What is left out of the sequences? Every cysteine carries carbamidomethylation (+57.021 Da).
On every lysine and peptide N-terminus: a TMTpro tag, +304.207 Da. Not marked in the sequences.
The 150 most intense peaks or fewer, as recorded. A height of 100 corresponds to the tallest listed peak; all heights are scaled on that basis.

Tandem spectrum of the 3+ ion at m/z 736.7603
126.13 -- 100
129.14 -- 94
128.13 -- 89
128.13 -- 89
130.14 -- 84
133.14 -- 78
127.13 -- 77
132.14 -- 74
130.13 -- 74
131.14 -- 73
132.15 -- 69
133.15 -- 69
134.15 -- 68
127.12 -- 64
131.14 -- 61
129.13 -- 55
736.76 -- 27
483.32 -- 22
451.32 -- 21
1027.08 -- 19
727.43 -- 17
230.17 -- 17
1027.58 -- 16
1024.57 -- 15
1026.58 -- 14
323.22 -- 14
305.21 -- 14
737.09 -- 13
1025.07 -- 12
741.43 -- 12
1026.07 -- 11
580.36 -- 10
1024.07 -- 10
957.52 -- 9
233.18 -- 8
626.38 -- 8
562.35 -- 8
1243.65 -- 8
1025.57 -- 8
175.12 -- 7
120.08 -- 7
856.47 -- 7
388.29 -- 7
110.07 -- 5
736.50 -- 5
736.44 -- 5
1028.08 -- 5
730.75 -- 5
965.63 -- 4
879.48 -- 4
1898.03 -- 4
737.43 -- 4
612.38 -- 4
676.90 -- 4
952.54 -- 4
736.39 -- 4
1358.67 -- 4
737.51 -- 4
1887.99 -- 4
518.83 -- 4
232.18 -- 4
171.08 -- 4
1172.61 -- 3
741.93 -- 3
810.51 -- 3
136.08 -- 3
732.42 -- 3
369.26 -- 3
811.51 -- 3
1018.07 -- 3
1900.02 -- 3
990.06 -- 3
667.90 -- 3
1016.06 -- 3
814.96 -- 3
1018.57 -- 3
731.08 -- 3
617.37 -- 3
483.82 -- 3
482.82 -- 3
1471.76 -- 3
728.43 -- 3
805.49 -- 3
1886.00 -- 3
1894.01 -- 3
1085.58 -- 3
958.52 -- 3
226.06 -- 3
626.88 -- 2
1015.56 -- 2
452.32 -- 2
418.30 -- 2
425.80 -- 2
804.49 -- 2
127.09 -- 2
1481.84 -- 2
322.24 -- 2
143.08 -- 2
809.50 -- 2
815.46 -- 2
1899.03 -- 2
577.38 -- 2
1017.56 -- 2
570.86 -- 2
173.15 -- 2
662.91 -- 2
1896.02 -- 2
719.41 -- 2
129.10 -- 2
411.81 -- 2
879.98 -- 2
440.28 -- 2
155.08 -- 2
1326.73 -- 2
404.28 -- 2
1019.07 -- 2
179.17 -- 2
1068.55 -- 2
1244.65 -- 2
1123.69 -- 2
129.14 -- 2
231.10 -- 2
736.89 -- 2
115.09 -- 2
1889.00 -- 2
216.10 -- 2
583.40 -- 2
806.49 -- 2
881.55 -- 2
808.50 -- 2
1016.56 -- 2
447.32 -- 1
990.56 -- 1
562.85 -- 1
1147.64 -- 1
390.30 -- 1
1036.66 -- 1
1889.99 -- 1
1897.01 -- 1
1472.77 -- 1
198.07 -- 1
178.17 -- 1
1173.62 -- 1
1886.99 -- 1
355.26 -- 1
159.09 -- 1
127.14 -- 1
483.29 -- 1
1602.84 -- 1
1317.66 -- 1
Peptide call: KIDASQTEFEK - 99%
Calculated mass: 2207.2619 Da
Error: -1.3 ppm
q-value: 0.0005
Protein's organism: Homo sapiens
Precursor neutral mass: 2207.259 Da
Fragment matches: 451.32 y1, 580.36 y2, 727.43 y3, 856.47 y4, 957.52 y5, 1085.58 y6, 1172.61 y7, 1243.65 y8, 1358.67 y9, 1471.76 y10, 369.26 b1 2+, 425.80 b2 2+, 965.63 b3, 483.32 b3 2+, 1036.66 b4, 518.83 b4 2+, 1123.69 b5, 562.35 b5 2+, 626.38 b6 2+, 676.90 b7 2+, 1481.84 b8, 741.43 b8 2+, 814.96 b9 2+, 879.48 b10 2+, 1068.55 y6-NH3, 617.37 b6-H2O 2+, 667.90 b7-H2O 2+, 732.42 b8-H2O 2+, 730.75 prec-H2O 3+, 736.76 prec 3+, 216.10 internal SQ, 231.10 internal TE, 120.08 imm F, 305.21 intact tag, 126.13 reporter ion, 127.12 reporter ion, 127.13 reporter ion, 127.14 reporter ion, 128.13 reporter ion, 128.13 reporter ion, 129.13 reporter ion, 129.14 reporter ion, 129.14 reporter ion, 130.13 reporter ion, 130.14 reporter ion, 131.14 reporter ion, 131.14 reporter ion, 132.14 reporter ion, 132.15 reporter ion, 133.14 reporter ion, 133.15 reporter ion, 134.15 reporter ion, 452.32 y1 13C, 483.82 b3 2+ 13C, 562.85 b5 2+ 13C, 626.88 b6 2+ 13C, 728.43 y3 13C, 737.09 prec 3+ 13C, 737.43 prec 3+ 13C2, 741.93 b8 2+ 13C, 815.46 b9 2+ 13C, 879.98 b10 2+ 13C, 958.52 y5 13C, 1173.62 y7 13C, 1244.65 y8 13C, 1472.77 y10 13C

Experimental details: The specimen is from Homo sapiens. Proteins were cut into peptides with trypsin. Measured on Orbitrap Exploris 480 (HCD).